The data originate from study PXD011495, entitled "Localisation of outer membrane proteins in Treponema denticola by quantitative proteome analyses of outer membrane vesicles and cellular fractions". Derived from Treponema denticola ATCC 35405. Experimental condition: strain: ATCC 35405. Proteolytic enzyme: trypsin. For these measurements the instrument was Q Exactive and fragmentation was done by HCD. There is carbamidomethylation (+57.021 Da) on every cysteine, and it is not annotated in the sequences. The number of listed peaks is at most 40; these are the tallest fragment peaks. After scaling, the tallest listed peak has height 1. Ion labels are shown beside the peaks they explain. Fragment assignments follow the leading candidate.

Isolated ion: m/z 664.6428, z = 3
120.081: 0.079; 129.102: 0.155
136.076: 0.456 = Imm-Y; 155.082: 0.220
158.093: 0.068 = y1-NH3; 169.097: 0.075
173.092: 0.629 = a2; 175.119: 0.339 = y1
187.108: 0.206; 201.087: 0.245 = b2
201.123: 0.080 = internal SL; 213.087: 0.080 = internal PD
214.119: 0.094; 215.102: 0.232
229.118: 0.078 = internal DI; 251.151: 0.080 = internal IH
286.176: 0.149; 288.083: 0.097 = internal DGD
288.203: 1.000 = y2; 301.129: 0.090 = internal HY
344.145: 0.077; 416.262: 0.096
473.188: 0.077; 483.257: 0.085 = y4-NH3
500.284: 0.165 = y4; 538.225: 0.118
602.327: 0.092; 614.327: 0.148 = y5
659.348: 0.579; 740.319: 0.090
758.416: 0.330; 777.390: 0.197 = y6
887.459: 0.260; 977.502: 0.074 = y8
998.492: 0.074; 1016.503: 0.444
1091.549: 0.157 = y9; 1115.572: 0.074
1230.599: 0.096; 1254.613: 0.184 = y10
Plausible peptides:
#1 AEDGDIHYNSLYNPDLR (secure, 99%)
Mods: none
Theoretical neutral mass: 1990.9021 Da
Bonds covered: 9 of 16
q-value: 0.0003
From protein: YD repeat protein (TDE_1558, Q73MF0)
Position in protein: 3120-3136
Measured neutral mass: 1990.907 Da